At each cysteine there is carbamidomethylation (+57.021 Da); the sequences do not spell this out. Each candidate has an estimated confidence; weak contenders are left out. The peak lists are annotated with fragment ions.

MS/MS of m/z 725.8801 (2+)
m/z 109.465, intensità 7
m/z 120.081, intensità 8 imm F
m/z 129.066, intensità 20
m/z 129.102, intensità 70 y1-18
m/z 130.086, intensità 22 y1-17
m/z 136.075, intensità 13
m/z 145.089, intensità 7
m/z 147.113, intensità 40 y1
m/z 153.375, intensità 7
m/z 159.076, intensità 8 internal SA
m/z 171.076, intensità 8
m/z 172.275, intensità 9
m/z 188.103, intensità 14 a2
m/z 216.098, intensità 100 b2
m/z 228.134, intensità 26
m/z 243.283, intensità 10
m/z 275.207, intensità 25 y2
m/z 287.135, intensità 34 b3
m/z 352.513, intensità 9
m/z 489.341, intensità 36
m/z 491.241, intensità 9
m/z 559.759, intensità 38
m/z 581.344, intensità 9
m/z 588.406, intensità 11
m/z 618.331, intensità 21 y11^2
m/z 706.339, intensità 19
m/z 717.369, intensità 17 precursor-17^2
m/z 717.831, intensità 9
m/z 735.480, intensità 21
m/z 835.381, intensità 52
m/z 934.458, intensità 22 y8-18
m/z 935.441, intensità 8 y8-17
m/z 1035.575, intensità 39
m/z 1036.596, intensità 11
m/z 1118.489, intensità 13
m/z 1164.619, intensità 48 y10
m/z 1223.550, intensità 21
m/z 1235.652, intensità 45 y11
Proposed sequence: QSAVIGSFEEQKK
How sure: probable, 85%
Not ruled out: other - outside chance, 15%
Mass error: -0.5 ppm
Cleavages seen: 4 of 12
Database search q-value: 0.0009
Measured neutral mass: 1449.746 Da
Stretches of unproven order: Q1-S2, V4-Q11

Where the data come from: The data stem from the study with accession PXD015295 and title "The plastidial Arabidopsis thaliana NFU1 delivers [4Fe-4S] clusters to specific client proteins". This one is from Arabidopsis thaliana. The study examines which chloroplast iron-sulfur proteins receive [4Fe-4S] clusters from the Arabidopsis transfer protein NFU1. Sample conditions: material: seedlings; time: 14 days; extract: anti-GFP co-immunoprecipitate. Proteolytic enzyme: trypsin. MS used: Q Exactive. These are deconvoluted peaks, so an ion of higher charge, the precursor included, can appear at its 1+ m/z.